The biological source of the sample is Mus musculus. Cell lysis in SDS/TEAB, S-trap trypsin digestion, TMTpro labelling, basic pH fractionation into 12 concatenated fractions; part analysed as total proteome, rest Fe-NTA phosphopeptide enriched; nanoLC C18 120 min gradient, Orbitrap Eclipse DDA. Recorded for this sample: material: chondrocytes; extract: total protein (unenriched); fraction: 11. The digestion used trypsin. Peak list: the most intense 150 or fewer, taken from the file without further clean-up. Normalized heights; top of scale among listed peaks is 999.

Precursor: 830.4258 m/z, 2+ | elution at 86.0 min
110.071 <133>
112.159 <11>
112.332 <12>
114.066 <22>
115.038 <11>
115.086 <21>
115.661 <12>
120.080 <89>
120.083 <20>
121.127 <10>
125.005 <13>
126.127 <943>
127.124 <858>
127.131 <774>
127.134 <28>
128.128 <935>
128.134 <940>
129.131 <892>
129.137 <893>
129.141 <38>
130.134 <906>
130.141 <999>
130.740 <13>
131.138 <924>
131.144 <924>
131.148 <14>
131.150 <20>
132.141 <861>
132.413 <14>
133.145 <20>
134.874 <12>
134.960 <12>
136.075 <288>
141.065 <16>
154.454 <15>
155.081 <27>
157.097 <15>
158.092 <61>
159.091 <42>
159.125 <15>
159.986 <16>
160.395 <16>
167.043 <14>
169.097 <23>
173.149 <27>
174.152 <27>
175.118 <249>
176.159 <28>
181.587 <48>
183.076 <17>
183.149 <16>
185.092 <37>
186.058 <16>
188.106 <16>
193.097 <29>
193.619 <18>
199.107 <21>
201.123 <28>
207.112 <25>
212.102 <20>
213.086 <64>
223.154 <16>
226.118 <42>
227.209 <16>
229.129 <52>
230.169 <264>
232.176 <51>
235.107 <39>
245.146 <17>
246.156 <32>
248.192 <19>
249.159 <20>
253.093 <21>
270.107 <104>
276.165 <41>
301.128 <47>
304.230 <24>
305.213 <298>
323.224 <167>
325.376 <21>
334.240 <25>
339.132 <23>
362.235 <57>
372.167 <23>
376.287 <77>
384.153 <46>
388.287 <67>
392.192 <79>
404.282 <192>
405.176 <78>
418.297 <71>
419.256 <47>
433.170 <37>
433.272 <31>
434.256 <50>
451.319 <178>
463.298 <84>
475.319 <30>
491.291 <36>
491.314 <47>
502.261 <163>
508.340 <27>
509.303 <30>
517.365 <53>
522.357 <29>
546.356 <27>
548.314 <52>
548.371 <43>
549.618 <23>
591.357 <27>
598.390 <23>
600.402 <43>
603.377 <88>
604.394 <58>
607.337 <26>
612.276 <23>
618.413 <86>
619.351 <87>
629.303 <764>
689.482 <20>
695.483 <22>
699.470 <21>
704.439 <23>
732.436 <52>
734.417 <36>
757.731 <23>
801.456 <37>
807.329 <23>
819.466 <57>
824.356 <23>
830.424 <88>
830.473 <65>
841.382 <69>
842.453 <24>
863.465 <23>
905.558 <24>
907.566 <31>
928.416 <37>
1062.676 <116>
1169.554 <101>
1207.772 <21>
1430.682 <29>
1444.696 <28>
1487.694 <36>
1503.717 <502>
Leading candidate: [TMTpro]-WGALSPDGYYAR, probability 0.99
Modifications: a TMTpro tag on the N-terminus
Calculated monoisotopic mass: 1658.8377 Da
Precursor error: -0.4 ppm
Explained intensity: 75%
Protein's organism: Mus musculus
Precursor neutral mass: 1658.837 Da
Peptide ends: one end was not made by the enzyme
Order taken from the database: P6-D7, G8-Y10
Assignments: 175.12 is y1 | 246.16 is y2 | 629.30 is y5 | 841.38 is y7 | 928.42 is y8 | 1169.55 is y11 | 491.29 is b1 | 548.31 is b2 | 619.35 is b3 | 732.44 is b4 | 819.47 is b5 | 158.09 is y1-NH3 | 229.13 is y2-NH3 | 392.19 is y3-NH3 | 612.28 is y5-NH3 | 824.36 is y7-NH3 | 801.46 is b5-H2O | 463.30 is a1 | 591.36 is a3 | 704.44 is a4 | 830.42 is prec++ | 270.11 is PDG internal | 384.15 is GYY internal | 433.17 is PDGY internal | 136.08 is imm. Y | 159.09 is imm. W | 305.21 is intact tag | 126.13 is tag reporter | 127.12 is tag reporter | 127.13 is tag reporter | 127.13 is tag reporter | 128.13 is tag reporter | 128.13 is tag reporter | 129.13 is tag reporter | 129.14 is tag reporter | 129.14 is tag reporter | 130.13 is tag reporter | 130.14 is tag reporter | 131.14 is tag reporter | 131.14 is tag reporter | 131.15 is tag reporter | 131.15 is tag reporter | 132.14 is tag reporter | 133.15 is tag reporter